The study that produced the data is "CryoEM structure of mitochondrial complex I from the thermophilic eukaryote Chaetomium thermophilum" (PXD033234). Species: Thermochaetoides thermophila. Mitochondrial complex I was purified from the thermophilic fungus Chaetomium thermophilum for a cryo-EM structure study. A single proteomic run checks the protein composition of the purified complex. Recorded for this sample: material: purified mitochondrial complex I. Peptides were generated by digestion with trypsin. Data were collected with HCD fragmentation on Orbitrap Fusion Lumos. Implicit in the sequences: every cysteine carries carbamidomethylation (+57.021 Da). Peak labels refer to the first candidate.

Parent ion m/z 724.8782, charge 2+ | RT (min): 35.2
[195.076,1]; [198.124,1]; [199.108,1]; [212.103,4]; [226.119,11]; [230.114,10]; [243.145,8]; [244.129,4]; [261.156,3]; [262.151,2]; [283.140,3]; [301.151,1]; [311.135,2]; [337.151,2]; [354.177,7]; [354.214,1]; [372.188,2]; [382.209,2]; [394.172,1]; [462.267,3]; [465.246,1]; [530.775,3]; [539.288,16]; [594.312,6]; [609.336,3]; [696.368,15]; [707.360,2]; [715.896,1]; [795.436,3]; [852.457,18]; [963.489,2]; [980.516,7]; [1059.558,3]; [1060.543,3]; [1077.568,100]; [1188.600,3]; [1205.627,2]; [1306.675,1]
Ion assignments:
212.103	internal TQ-H2O
226.119	b3-H2O
230.114	internal TQ
244.129	b3
262.151	y2
283.140	internal PQG
301.151	internal ATQ
354.177	b4-H2O
372.188	b4
382.209	internal PQGV
462.267	y4
530.775	y10-NH3 2+
539.288	y10 2+
594.312	y11-H2O 2+
609.336	y5
696.368	y6
795.436	y7
852.457	y8
963.489	y9-NH3
980.516	y9
1059.558	y10-H2O
1060.543	y10-NH3
1077.568	y10
1188.600	y11-NH3
1205.627	y11
1306.675	y12
ID: AATQPQGVSFSLSR - very high, 99%
Modified residues: none
Molecular formula: C62H101N19O21
Intensity explained: 90%
Bond coverage: 10 of 13
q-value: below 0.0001
Protein match: Protein transport protein SEC31 (CTHT_0002660, G0RZE3)
Protein positions: 351-364
Protein's organism: Chaetomium thermophilum
Residues the ladder does not order: S11-L12, S13-R14